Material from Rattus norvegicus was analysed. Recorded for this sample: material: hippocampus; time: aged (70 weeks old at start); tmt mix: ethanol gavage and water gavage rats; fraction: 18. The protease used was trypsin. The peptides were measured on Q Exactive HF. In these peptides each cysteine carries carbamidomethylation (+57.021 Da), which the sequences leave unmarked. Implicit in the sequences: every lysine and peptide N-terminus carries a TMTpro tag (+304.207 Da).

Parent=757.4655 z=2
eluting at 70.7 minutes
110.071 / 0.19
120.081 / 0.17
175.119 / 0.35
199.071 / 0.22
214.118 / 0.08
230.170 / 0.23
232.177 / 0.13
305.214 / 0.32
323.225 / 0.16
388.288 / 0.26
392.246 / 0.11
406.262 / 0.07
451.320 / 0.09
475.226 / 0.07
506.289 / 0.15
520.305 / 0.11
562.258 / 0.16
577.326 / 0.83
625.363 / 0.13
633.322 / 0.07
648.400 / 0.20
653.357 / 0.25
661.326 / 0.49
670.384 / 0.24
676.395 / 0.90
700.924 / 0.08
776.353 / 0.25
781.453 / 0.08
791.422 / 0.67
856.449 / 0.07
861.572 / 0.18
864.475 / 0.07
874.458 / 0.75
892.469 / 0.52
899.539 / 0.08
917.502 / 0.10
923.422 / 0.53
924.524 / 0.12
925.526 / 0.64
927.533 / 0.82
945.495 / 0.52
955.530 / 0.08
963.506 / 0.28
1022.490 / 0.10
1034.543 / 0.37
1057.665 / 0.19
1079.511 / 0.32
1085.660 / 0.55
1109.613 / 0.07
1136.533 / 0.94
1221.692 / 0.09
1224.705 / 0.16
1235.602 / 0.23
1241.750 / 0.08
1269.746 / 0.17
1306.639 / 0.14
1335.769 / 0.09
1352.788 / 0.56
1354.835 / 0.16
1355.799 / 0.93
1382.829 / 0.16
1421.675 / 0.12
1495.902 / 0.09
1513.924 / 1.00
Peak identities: 861.572 y5+, 392.246 b1+ +S, 506.289 b2+ +N, 653.357 b3+ +F, 1085.660 b4+ +K, 1269.746 b6+ +PS, 1382.829 b7+ +L, 625.363 a3+, 1057.665 a4+, 1241.750 a6+, 1354.835 a7+, 1513.924 prec+, 120.081 imm F, 305.214 whole tag
Peptide call: SNFKPSLL - more likely than not
Neutral mass: 1512.916 Da